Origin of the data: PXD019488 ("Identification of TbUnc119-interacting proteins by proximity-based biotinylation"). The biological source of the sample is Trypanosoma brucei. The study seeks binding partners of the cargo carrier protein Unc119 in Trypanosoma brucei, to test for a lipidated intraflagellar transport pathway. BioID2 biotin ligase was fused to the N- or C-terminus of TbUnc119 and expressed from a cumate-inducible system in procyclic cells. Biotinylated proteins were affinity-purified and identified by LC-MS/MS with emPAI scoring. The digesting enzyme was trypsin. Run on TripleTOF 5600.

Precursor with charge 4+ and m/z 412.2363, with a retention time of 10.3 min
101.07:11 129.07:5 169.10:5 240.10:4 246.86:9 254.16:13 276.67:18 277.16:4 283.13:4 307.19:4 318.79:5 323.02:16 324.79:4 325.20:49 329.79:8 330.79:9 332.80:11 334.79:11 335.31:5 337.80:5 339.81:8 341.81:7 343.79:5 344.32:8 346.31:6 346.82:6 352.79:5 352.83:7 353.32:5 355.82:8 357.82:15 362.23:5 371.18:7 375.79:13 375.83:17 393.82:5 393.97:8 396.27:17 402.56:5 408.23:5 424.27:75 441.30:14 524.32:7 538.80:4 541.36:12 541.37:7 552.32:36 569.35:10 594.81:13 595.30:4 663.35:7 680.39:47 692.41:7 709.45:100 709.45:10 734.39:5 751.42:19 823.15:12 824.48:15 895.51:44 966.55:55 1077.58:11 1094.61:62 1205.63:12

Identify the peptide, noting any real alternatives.
RPAVQQAADPAPLRR
Estimated confidence: 0.99
Runners-up: -

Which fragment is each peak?
ion	m/z
y(4)	541.36
y(6)	709.45
y(7)	824.48
y(8)	895.51
y(9)	966.55
y(10)	1094.61
y(11)(3+)	408.23
b(2)	254.16
b(3)	325.20
b(4)	424.27
b(5)	552.32
b(5)(2+)	276.67
b(6)	680.39
b(7)	751.42
y(6)-NH3	692.41
y(10)-NH3	1077.58
y(10)-H2O(2+)	538.80
y(11)-NH3	1205.63
b(3)-H2O	307.19
b(7)-NH3	734.39
a(4)	396.27
imm Q	101.07